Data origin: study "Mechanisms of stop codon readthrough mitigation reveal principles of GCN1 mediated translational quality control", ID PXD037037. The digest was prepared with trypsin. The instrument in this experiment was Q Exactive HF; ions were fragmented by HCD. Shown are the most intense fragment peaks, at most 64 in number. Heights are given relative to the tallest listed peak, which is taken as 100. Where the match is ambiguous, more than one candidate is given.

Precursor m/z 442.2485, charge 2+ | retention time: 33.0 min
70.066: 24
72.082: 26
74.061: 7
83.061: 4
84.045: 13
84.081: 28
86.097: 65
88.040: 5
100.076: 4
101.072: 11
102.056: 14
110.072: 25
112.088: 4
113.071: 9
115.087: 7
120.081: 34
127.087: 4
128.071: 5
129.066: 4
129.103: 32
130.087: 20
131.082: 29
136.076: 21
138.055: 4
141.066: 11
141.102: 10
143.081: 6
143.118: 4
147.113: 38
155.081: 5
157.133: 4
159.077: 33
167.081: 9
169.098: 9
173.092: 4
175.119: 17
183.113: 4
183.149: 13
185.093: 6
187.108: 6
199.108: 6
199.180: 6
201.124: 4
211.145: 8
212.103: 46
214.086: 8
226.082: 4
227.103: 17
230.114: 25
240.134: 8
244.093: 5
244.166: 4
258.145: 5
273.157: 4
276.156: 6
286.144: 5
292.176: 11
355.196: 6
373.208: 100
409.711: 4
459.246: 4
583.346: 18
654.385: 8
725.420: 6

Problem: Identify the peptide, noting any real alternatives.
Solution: {"ASAAPIPEK": "99%"}

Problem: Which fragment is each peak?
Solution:
147.113,y1
276.156,y2
373.208,y3
583.346,y5
292.176,y5^2
654.385,y6
725.420,y7
159.077,b2
230.114,b3
129.103,y1-H2O
130.087,y1-NH3
258.145,y2-H2O
355.196,y3-H2O
141.066,b2-H2O
212.103,b3-H2O
131.082,a2
115.087,AA-CO internal
141.102,AP-CO internal
143.081,AA internal
169.098,AP internal
183.149,PI-CO internal
199.108,PE-CO internal
211.145,PI internal
227.103,PE internal
240.134,AAP internal
70.066,P immonium
84.045,E-H2O immonium
84.081,K-NH3 immonium
86.097,L/I immonium
102.056,E immonium